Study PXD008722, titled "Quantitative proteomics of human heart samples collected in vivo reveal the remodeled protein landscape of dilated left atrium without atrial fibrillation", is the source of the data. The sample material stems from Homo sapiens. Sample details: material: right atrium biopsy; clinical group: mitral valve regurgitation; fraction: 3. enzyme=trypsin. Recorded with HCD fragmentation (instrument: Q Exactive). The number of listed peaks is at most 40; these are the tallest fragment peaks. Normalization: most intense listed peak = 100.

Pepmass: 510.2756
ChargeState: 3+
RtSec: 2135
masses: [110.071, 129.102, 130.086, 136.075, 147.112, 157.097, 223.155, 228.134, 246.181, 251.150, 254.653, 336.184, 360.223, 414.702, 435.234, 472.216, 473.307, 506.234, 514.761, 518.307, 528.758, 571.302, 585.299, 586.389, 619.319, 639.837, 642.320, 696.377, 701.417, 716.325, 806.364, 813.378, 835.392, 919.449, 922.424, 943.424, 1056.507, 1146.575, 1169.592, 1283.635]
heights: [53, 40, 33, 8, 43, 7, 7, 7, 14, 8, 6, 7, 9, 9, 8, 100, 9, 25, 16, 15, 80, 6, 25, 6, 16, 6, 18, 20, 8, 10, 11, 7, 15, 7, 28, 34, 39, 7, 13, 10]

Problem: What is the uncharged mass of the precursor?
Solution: Mass (neutral) 1527.805 Da, computed as (m/z − 1.00728) × 3.

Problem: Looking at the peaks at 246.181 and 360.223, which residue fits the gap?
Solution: The difference is 114.042, which corresponds to asparagine (N), residue mass 114.043.

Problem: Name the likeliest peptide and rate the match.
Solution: HLREYQ[Deamidated]DLLNVK
ID confidence: 0.95

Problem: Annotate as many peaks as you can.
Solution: 147.112 [y1]; 246.181 [y2]; 360.223 [y3]; 473.307 [y4]; 586.389 [y5]; 701.417 [y6]; 639.837 [y10 2+]; 696.377 [y11 2+]; 251.150 [b2]; 414.702 [b6 2+]; 943.424 [b7]; 472.216 [b7 2+]; 1056.507 [b8]; 528.758 [b8 2+]; 1169.592 [b9]; 585.299 [b9 2+]; 1283.635 [b10]; 642.320 [b10 2+]; 129.102 [y1-H2O]; 130.086 [y1-NH3]; 223.155 [a2]; 228.134 [internal LN]; 110.071 [imm(H)]; 136.075 [imm(Y)]

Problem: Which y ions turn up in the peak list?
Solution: y1, y2, y3, y4, y5, y6, y10 and y11.

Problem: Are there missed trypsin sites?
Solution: 1 found, after R3.

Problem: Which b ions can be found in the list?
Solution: b2, b6, b7, b8, b9 and b10.

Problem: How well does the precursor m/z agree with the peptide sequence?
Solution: Against the calculated m/z of 510.2755, the error is +0.3 ppm.